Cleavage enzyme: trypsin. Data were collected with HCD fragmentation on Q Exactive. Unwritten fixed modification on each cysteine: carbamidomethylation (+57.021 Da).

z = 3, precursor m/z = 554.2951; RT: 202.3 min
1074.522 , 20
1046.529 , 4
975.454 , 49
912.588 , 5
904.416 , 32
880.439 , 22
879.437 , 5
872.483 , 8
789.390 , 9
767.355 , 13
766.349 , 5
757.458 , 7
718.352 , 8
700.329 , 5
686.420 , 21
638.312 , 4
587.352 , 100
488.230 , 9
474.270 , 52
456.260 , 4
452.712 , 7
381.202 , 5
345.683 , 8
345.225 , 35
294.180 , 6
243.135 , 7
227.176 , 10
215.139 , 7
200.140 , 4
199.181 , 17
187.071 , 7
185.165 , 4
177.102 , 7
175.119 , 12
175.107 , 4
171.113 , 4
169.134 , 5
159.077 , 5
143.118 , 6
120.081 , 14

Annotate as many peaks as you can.
y1 +R (175.12), y3 +GL (345.23), y4 +E (474.27), y5 +L (587.35), y5++ (294.18), y6 +V (686.42), y7 +A (757.46), y8 +D (872.48), b6 (718.35), b7 +A (789.39), b8 +D (904.42), b8++ (452.71), b9 +A (975.45), b9++ (488.23), b10 +V (1074.52), y4-H2O (456.26), a2 (177.10), a10 (1046.53), int AV-CO (143.12), int AD-CO (159.08), int AV (171.11), int AD (187.07), int EL-CO (215.14), int EL (243.14), imm(F) (120.08)

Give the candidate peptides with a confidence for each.
1. GFDRELADAVLEGLR [high, 99%]

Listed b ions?
b6, b7, b8, b9 and b10.